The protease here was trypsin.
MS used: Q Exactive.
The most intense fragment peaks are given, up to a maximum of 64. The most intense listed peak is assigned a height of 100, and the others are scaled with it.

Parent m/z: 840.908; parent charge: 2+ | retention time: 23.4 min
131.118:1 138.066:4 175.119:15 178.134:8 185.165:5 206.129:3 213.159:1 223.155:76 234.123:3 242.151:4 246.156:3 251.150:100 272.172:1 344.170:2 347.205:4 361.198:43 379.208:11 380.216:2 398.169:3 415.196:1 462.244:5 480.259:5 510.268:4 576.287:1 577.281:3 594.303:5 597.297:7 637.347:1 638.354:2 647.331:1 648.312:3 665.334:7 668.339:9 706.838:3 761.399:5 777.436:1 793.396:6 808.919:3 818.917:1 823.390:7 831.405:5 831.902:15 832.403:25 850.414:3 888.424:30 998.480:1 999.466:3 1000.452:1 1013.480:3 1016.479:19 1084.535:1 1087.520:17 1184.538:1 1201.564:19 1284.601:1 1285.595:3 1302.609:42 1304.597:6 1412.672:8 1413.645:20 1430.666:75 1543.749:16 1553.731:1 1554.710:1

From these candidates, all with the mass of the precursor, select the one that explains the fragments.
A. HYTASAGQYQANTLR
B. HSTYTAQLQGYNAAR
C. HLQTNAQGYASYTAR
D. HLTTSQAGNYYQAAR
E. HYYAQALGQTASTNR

C
The b and y ions that match come to 2 for A, 5 for B, 23 for C, 7 for D and 2 for E.

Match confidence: 99%
Fragment annotation:
y1	175.119
a2	223.155
int. LQ	242.151
y2	246.156
b2	251.150
y3	347.205
b3-H2O	361.198
b3	379.208
int. QTNA	415.196
b4-H2O	462.244
b4	480.259
y4	510.268
b5-H2O	576.287
b5-NH3	577.281
b5	594.303
y5	597.297
a6	637.347
b6-H2O	647.331
b6-NH3	648.312
b6	665.334
y6	668.339
y13-H2O^2	706.838
b7	793.396
y7	831.405
parent-H2O^2	831.902
parent-NH3^2	832.403
b8	850.414
y8	888.424
y9-H2O	998.480
y9-NH3	999.466
b9	1013.480
y9	1016.479
b10	1084.535
y10	1087.520
y11-NH3	1184.538
y11	1201.564
y12-H2O	1284.601
y12-NH3	1285.595
y12	1302.609
y13-H2O	1412.672
y13-NH3	1413.645
y13	1430.666
y14	1543.749